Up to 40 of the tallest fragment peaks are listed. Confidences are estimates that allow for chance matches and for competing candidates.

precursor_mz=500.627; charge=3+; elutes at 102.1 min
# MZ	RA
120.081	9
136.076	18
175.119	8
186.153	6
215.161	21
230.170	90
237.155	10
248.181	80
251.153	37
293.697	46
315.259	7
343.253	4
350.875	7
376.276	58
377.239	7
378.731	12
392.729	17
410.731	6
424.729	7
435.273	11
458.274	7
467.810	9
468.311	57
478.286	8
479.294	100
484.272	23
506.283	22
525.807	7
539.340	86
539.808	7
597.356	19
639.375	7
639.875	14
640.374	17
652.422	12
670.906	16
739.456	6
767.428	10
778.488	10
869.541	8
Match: [TMT6plex]-RDIM[Oxidation]SIYK[TMT6plex], probability 99%
Chemical formula: C61[13C]8H116N14[15N]2O18S | Monoisotopic mass: 1498.8583 Da | Explained intensity: 50% | Bonds covered: 5 of 7 | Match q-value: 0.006 | Observed mass: 1498.859 Da | Residues whose order the peaks leave open: R1-D2, I3-M4
Peak labels:
136.076,imm(Y)
230.170,tag ion
251.153,b2++
376.276,y1
424.729,b5++
479.294,prec-CH4SO+++
484.272,b2-NH3
539.340,y2
597.356,b3-NH3
652.422,y3
739.456,y4

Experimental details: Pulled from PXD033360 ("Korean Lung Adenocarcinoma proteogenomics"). The sample was taken from Homo sapiens. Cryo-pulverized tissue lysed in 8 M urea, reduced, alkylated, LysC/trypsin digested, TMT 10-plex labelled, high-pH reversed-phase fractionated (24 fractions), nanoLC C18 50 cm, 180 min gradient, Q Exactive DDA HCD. Sample conditions: material: lung tissue; clinical group: never-smoker lung adenocarcinoma without EGFR or ALK alteration; extract: tryptic peptides, high-pH reversed-phase fraction, global proteome; fraction: 5. The digestion used trypsin. MS2 spectra: HCD, acquired on Q Exactive.